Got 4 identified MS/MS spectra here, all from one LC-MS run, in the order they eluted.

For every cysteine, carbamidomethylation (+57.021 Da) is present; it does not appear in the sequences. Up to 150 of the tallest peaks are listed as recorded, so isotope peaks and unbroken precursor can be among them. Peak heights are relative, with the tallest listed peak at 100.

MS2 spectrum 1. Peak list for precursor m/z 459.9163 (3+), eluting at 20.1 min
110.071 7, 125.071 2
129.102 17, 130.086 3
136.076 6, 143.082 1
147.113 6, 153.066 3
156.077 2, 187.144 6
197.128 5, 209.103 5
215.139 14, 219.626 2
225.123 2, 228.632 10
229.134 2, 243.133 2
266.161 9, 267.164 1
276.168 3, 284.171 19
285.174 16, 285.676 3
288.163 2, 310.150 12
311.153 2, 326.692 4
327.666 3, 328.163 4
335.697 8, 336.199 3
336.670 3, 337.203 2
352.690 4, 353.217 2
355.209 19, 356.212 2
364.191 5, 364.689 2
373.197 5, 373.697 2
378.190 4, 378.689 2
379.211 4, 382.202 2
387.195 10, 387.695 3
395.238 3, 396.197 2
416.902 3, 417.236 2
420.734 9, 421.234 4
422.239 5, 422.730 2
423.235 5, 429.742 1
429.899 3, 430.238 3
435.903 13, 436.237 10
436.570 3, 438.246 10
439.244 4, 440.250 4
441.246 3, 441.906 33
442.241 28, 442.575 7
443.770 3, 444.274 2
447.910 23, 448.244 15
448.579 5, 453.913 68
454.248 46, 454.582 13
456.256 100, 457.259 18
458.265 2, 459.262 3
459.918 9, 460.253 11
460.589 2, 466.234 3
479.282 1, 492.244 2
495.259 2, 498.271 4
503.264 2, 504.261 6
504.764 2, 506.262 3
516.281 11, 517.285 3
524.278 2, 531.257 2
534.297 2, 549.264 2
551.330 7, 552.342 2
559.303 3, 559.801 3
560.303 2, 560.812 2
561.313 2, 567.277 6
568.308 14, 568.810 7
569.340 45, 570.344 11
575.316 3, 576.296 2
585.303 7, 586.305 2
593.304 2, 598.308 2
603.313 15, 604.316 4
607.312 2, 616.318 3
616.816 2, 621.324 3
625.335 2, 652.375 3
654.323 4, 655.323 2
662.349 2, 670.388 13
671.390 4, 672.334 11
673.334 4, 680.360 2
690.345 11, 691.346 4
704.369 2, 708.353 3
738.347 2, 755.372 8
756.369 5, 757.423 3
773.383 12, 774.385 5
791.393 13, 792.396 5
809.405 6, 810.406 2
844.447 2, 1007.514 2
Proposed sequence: ELKYSSTLTAHK
Estimated probability: 99%
Annotation: 456.26 is y4; 453.91 is p-H2O(3+); 454.25 is p-H2O(3+)+i; 569.34 is y5; 284.17 is y2; 355.21 is y3; 457.26 is y4+i; 129.10 is y1-H2O; 603.31 is b5-H2O; 215.14 is a2; 568.31 is y10(2+); 454.58 is p-H2O(3+)+2i; 791.39 is b7-H2O; 670.39 is y6; 310.15 is internal TAH; 516.28 is b4-H2O; 690.35 is b6-H2O; 570.34 is y5+i; 460.25 is p(3+)+i; 438.25 is y4-H2O; 228.63 is y4(2+); 459.92 is p(3+); 266.16 is y2-H2O; 335.70 is y6(2+); 568.81 is y10(2+)+i; 110.07 is immonium H; 551.33 is y5-H2O; 809.41 is b7; 136.08 is immonium Y; 504.26 is y9(2+); 147.11 is y1; 423.24 is internal LTAH; 209.10 is internal AH; 792.40 is b7-H2O+i; 379.21 is y7(2+); 604.32 is b5-H2O+i; 671.39 is y6+i; 691.35 is b6-H2O+i; 326.69 is y6-H2O(2+); 757.42 is y7; 708.35 is b6; 616.32 is b11(2+); 559.30 is y10-H2O(2+); 517.29 is b4-H2O+i; 130.09 is y1-NH3; 559.80 is y10-H2O(2+)+i; 416.90 is y11(3+); 652.38 is y6-H2O; 276.17 is y5-H2O(2+); 336.20 is y6(2+)+i; 621.32 is b5; 503.26 is b9-H2O(2+); 225.12 is b2-H2O; 229.13 is y4(2+)+i; 356.21 is y3+i; 607.31 is b11-H2O(2+); 422.73 is y8(2+); 616.82 is b11(2+)+i; 460.59 is p(3+)+2i; 844.45 is y8; 810.41 is b7+i; 396.20 is b7-H2O(2+); 417.24 is y11(3+)+i; 1007.51 is y9; 353.22 is b3-H2O; 458.27 is y4+2i; 504.76 is y9(2+)+i; 243.13 is b2; 680.36 is a6; 560.30 is y10-H2O(2+)+2i; 534.30 is b4; 219.63 is y4-H2O(2+); 311.15 is internal TAH+i; 495.26 is y9-H2O(2+); 267.16 is y2-H2O+i

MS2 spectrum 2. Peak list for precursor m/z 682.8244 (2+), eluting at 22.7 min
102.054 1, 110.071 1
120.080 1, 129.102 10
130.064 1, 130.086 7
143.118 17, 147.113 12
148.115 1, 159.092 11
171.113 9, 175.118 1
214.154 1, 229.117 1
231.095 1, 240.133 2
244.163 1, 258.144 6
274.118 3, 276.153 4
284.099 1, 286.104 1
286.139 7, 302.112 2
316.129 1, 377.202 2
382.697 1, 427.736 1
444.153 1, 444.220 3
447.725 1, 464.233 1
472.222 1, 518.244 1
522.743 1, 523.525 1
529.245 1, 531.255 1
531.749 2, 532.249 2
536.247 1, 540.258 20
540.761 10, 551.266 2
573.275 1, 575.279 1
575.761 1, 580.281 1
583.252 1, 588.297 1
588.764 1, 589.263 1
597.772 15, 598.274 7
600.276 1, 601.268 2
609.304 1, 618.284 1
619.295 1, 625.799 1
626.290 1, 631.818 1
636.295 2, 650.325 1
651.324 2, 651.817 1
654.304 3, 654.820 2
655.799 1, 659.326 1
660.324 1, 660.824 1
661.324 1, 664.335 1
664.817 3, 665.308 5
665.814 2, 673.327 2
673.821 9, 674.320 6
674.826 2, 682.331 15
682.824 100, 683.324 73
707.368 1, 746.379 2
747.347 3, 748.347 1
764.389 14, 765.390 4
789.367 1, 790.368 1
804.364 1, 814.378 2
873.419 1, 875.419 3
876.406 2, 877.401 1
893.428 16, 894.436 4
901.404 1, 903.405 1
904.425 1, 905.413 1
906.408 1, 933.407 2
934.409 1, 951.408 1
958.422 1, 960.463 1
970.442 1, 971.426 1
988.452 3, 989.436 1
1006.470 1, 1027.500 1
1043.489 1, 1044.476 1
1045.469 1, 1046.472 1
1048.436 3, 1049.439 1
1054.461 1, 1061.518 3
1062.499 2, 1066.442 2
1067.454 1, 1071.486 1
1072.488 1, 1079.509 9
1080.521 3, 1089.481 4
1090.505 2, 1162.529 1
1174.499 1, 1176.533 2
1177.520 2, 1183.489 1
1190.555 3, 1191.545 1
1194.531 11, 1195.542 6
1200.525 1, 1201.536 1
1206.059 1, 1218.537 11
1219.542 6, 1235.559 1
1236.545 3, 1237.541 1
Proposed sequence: GLDWEGRSSTEK
Estimated probability: 99%
Annotation: 682.82 is p(2+); 683.32 is p(2+)+i; 540.26 is y9(2+); 143.12 is a2; 893.43 is y8; 597.77 is y10(2+); 764.39 is y7; 147.11 is y1; 159.09 is immonium W; 1218.54 is b11; 1194.53 is y10; 129.10 is y1-H2O; 540.76 is y9(2+)+i; 1079.51 is y9; 171.11 is b2; 673.82 is p-H2O(2+); 598.27 is y10(2+)+i; 130.09 is y1-NH3; 286.14 is b3; 1195.54 is y10+i; 674.32 is p-H2O(2+)+i; 1219.54 is b11+i; 258.14 is a3; 765.39 is y7+i; 894.44 is y8+i; 1089.48 is b10; 276.15 is y2; 1080.52 is y9+i; 274.12 is internal DW-CO; 875.42 is y8-H2O; 444.22 is a4; 988.45 is b9; 876.41 is y8-NH3; 302.11 is internal DW; 377.20 is y3; 531.75 is y9-NH3(2+); 746.38 is y7-H2O; 814.38 is b7; 532.25 is y9-NH3(2+)+i; 674.83 is p-H2O(2+)+2i; 601.27 is b5; 1177.52 is y10-NH3; 551.27 is y5; 1176.53 is y10-H2O; 531.26 is y9-H2O(2+); 472.22 is b4; 229.12 is internal LD; 316.13 is internal WE; 589.26 is y10-NH3(2+); 102.05 is immonium E; 464.23 is y4; 901.40 is b8; 588.76 is y10-H2O(2+); 536.25 is b10-H2O(2+); 970.44 is b9-H2O; 1071.49 is b10-H2O; 382.70 is y7(2+); 1200.53 is b11-H2O; 707.37 is y6; 1201.54 is b11-H2O+i; 971.43 is b9-NH3; 873.42 is a8; 583.25 is b5-H2O; 231.10 is internal TE; 877.40 is y8-NH3+i; 148.12 is y1+i

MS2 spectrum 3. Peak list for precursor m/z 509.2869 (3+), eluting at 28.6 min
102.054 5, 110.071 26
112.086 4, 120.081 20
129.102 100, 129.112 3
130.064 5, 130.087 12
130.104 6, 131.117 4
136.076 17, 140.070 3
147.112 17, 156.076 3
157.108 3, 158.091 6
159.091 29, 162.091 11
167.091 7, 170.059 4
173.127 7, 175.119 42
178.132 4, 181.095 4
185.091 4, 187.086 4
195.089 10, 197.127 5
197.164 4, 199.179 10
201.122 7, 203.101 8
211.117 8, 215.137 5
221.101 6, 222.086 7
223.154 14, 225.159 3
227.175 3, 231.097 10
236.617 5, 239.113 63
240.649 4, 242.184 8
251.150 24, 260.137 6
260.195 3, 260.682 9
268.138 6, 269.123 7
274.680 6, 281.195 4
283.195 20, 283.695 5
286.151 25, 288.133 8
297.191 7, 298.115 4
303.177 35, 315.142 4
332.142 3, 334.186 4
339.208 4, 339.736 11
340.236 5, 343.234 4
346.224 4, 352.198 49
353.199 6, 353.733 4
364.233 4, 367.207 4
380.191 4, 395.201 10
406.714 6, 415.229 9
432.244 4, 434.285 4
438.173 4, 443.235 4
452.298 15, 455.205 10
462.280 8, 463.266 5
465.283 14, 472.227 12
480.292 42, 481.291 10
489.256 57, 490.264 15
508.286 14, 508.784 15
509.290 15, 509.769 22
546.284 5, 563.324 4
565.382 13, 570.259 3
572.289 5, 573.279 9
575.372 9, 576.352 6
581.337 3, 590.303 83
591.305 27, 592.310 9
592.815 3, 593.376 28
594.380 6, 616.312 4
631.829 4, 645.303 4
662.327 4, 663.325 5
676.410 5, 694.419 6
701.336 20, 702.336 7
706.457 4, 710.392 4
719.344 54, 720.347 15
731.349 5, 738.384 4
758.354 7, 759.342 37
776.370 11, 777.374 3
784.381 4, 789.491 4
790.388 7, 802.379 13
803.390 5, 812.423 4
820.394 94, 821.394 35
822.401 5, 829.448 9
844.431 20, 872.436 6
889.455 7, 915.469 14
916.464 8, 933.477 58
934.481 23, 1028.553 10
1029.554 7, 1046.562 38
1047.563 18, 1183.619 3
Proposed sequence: LKTHLLTETWQR
Estimated probability: 99%
Annotation: 820.39 is y6; 590.30 is y4; 239.11 is internal TH; 933.48 is y7; 489.26 is y3; 719.34 is y5; 352.20 is internal THL; 480.29 is b4; 175.12 is y1; 1046.56 is y8; 303.18 is y2; 821.39 is y6+i; 159.09 is immonium W; 593.38 is b5; 591.31 is y4+i; 110.07 is immonium H; 286.15 is y2-NH3; 251.15 is internal HL; 934.48 is y7+i; 701.34 is y5-H2O; 1047.56 is y8+i; 452.30 is a4; 490.26 is y3+i; 720.35 is y5+i; 509.29 is p(3+); 465.28 is internal THLL; 223.15 is internal HL-CO; 915.47 is y7-H2O; 565.38 is a5; 802.38 is y6-H2O; 472.23 is y3-NH3; 231.10 is internal TE; 1028.55 is y8-H2O; 199.18 is internal LL-CO; 481.29 is b4+i; 592.31 is y4+2i; 573.28 is y4-NH3; 203.10 is internal TE-CO; 462.28 is b4-H2O; 242.18 is b2; 288.13 is internal TW; 211.12 is internal TH-CO; 297.19 is b5(2+); 1029.55 is y8-H2O+i; 702.34 is y5-H2O+i; 221.10 is internal TH-H2O; 353.20 is internal THL+i; 260.14 is internal TW-CO; 576.35 is b5-NH3; 158.09 is y1-NH3; 594.38 is b5+i; 236.62 is y3-NH3(2+); 197.13 is internal LT-H2O; 803.39 is y6-H2O+i; 215.14 is internal LT; 572.29 is y4-H2O; 102.05 is immonium E; 463.27 is b4-NH3; 822.40 is y6+2i; 364.23 is internal HLL; 343.23 is b3; 315.14 is internal WQ; 334.19 is internal THL-H2O; 112.09 is immonium R-NH3; 367.21 is internal KTH; 353.73 is b6(2+); 706.46 is b6; 789.49 is b7-H2O; 240.65 is b4(2+); 157.11 is y1-H2O; 225.16 is b2-NH3; 332.14 is internal TET; 1183.62 is y9; 129.11 is immonium R; 227.18 is internal LL

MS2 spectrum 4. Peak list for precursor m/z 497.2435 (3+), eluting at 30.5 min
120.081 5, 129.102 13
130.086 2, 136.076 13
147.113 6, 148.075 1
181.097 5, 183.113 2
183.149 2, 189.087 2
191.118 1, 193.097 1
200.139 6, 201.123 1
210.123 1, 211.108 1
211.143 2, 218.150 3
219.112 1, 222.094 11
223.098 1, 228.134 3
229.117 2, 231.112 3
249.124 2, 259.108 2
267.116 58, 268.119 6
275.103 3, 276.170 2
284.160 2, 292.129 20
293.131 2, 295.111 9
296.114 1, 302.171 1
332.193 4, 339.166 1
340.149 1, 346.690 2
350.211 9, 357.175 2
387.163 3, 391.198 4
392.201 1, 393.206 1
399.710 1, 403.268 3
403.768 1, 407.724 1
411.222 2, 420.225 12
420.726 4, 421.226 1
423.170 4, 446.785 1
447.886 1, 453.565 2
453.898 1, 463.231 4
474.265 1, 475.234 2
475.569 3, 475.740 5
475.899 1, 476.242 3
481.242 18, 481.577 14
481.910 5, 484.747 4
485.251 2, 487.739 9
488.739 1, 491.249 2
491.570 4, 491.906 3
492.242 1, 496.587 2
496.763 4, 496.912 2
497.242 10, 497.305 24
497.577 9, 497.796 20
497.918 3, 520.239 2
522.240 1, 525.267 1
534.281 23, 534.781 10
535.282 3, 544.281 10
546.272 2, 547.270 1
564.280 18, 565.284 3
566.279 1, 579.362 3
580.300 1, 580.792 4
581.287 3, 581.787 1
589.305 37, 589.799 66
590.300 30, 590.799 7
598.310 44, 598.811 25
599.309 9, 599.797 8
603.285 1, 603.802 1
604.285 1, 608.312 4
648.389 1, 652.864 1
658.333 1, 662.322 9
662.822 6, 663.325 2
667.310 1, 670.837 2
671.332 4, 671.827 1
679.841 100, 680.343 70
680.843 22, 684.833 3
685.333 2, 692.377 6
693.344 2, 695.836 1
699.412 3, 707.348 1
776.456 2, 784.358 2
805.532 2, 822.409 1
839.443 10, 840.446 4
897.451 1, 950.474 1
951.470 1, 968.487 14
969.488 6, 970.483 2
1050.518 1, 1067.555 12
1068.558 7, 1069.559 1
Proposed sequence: MYQVEFKTMNAK
Estimated probability: 99%
Annotation: 679.84 is y11(2+); 680.34 is y11(2+)+i; 589.80 is y10-NH3(2+); 267.12 is a2; 598.31 is y10(2+); 589.31 is y10-H2O(2+); 590.30 is y10-NH3(2+)+i; 598.81 is y10(2+)+i; 534.28 is y9(2+); 680.84 is y11(2+)+2i; 292.13 is internal YQ; 564.28 is y5; 968.49 is y8; 136.08 is immonium Y; 129.10 is y1-H2O; 1067.56 is y9; 420.23 is y7(2+); 534.78 is y9(2+)+i; 497.24 is p(3+); 839.44 is y7; 295.11 is b2; 599.31 is y10(2+)+2i; 497.58 is p(3+)+i; 590.80 is y10-NH3(2+)+2i; 1068.56 is y9+i; 268.12 is a2+i; 200.14 is y2-H2O; 692.38 is y6; 969.49 is y8+i; 147.11 is y1; 475.74 is y8-H2O(2+); 120.08 is immonium F; 423.17 is b3; 840.45 is y7+i; 420.73 is y7(2+)+i; 491.57 is p-NH3(3+); 463.23 is y4; 671.33 is y11-NH3(2+); 332.19 is y3; 391.20 is internal YQV; 484.75 is y8(2+); 228.13 is internal QV; 218.15 is y2; 476.24 is y8-H2O(2+)+i; 565.28 is y5+i; 491.91 is p-NH3(3+)+i; 535.28 is y9(2+)+2i; 520.24 is internal YQVE; 670.84 is y11-H2O(2+); 293.13 is internal YQ+i; 453.57 is y11(3+); 130.09 is y1-NH3; 229.12 is internal VE; 475.23 is internal KTMN; 276.17 is internal FK; 485.25 is y8(2+)+i; 546.27 is y5-H2O; 346.69 is y6(2+); 357.18 is internal QVE; 411.22 is y7-H2O(2+); 950.47 is y8-H2O; 671.83 is y11-NH3(2+)+i; 339.17 is internal QVE-H2O; 211.11 is internal VE-H2O; 1069.56 is y9+2i; 522.24 is b4; 201.12 is y2-NH3; 1050.52 is y9-NH3; 951.47 is y8-H2O+i; 822.41 is y7-NH3; 453.90 is y11(3+)+i; 492.24 is p-NH3(3+)+2i; 421.23 is y7(2+)+2i; 296.11 is b2+i; 392.20 is internal YQV+i

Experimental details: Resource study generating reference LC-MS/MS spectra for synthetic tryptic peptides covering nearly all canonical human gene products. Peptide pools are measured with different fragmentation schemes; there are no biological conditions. Conditions of this sample: run type: standard. Precursor fragmentation: HCD. The peptides are synthetic standards.